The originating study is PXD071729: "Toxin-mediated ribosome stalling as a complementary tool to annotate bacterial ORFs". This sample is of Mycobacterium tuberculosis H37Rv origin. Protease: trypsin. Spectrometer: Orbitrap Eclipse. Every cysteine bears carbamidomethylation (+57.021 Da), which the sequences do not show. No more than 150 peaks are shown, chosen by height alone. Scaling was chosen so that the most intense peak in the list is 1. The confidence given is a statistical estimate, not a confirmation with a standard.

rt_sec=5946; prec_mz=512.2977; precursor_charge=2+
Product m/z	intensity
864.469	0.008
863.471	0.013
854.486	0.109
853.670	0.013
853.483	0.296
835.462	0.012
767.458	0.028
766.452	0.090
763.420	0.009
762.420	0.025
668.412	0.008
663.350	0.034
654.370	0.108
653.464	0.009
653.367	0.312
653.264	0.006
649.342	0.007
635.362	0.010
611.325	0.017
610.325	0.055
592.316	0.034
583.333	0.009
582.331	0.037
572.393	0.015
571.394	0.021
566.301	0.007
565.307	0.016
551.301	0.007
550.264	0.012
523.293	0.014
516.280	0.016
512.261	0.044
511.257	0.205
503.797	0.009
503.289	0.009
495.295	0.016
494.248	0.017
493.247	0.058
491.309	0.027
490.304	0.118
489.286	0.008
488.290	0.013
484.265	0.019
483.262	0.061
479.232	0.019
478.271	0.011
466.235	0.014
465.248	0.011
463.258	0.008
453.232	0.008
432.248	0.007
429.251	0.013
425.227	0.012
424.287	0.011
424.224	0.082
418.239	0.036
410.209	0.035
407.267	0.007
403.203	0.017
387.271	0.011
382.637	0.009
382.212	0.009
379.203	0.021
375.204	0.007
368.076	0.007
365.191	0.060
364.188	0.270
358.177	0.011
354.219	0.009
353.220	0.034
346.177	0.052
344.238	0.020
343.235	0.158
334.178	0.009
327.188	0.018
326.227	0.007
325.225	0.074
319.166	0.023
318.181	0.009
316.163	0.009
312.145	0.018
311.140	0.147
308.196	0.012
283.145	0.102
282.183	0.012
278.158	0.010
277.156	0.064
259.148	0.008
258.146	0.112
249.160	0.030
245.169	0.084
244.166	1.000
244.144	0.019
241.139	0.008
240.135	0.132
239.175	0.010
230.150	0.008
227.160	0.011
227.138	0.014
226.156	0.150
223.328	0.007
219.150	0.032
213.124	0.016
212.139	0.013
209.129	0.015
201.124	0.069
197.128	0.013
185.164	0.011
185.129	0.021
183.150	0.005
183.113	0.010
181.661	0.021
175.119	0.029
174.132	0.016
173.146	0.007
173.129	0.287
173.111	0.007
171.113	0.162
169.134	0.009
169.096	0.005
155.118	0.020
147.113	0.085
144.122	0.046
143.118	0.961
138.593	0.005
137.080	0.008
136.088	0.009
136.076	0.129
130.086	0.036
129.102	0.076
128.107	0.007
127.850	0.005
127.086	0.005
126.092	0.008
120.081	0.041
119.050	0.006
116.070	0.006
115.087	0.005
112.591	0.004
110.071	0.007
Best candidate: GLSLYFVPK, 99%
Modified residues: none | Precursor error: +0.8 ppm | Intensity explained: 85% | From protein: Broad-specificity linear acyl-CoA dehydrogenase FadE5 (fadE5, O53666) | Residues: 226-234 | Protein's organism: Mycobacterium tuberculosis | Precursor neutral mass: 1022.581 Da
Fragment assignments:
mz,ion
120.081,immonium F
129.102,y1-H2O
130.086,y1-NH3
136.076,immonium Y
137.080,immonium Y iso1
143.118,a2
144.122,a2 iso1
147.113,y1
169.134,int(VP-CO)
171.113,b2
173.129,int(LS-CO)
174.132,int(LS-CO) iso1
183.113,int(LS-H2O)
197.128,int(VP)
201.124,int(LS)
226.156,y2-H2O
227.138,y2-NH3
227.160,y2-H2O iso1
230.150,a3
240.135,b3-H2O
241.139,b3-H2O iso1
244.166,y2
245.169,y2 iso1
249.160,int(LY-CO)
258.146,b3
259.148,b3 iso1
277.156,int(LY)
278.158,int(LY) iso1
283.145,int(YF-CO)
311.140,int(YF)
312.145,int(YF) iso1
325.225,y3-H2O
326.227,y3-H2O iso1
327.188,y5 2+
343.235,y3
344.238,y3 iso1
346.177,int(SLY-H2O)
353.220,b4-H2O
364.188,int(SLY)
365.191,int(SLY) iso1
410.209,int(YFV)
418.239,y7-H2O 2+
424.224,int(LYF)
425.227,int(LYF) iso1
490.304,y4
491.309,y4 iso1
503.289,precursor-H2O 2+
511.257,int(SLYF)
512.261,int(SLYF) iso1
516.280,b5-H2O
523.293,int(LYFV)
653.367,y5
654.370,y5 iso1
663.350,b6-H2O
762.420,b7-H2O
763.420,b7-H2O iso1
766.452,y6
767.458,y6 iso1
853.483,y7
854.486,y7 iso1